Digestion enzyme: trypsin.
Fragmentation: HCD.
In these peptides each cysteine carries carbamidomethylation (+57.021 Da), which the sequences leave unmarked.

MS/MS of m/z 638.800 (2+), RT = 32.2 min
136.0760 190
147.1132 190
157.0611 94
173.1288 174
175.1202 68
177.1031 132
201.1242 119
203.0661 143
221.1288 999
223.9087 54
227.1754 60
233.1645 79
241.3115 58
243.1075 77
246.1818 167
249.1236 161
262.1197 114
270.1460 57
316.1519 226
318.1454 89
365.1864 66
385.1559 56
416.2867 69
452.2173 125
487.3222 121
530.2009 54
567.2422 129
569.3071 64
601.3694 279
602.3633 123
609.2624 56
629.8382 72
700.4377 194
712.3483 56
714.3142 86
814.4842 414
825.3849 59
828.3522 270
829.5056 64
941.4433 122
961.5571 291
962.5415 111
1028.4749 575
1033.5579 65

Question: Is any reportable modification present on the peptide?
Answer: No reportable modification.

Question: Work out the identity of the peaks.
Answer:
mz,ion
147.1132,y1
365.1864,y3
452.2173,y4
567.2422,y5
714.3142,y6
828.3522,y7
941.4433,y8
1028.4749,y9
249.1236,b2
825.3849,b7
318.1454,b3-H2O
221.1288,a2
173.1288,SL-CO internal
201.1242,SL internal
203.0661,DS internal
262.1197,NF internal

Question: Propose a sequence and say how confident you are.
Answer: TFSLNFDSSMK
Reliability: 99%

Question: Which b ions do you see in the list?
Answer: b2 and b7.

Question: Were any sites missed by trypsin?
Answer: Missed sites: 0.